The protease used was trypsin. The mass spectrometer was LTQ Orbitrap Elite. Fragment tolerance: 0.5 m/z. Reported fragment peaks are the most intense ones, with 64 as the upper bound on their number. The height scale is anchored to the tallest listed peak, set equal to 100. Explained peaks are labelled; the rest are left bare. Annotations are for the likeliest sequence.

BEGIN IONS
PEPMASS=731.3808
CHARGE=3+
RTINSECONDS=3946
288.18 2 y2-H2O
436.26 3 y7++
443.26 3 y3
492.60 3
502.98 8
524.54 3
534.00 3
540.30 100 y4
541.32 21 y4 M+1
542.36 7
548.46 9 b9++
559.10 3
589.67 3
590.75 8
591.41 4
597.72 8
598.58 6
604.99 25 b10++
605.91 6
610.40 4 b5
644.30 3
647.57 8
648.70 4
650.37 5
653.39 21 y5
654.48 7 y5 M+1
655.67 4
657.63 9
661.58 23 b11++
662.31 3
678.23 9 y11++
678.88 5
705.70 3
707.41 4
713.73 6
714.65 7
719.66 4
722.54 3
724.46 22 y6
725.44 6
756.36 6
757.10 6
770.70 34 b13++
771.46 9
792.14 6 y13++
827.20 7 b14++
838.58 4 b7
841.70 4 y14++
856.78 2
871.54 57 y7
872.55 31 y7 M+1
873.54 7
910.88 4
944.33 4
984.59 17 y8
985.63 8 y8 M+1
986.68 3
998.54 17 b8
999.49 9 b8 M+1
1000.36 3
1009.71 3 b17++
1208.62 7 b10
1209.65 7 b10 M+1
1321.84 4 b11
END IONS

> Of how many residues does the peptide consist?
A total of 18 residues.

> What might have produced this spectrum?
LMEHVDLC[Carbamidomethyl]PLLFAIPHMR
Match confidence: highly likely
Alternatives: none close

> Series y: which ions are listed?
y3, y4, y5, y6, y7, y8, y11, y13 and y14.

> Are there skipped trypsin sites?
No.

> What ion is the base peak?
The ion y4 accounts for m/z 540.30: the last 4 residues (PHMR), charge 1+.

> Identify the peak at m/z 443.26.
The peak at m/z 443.26 comes from y3, that is, the last 3 residues (HMR), charge 1+.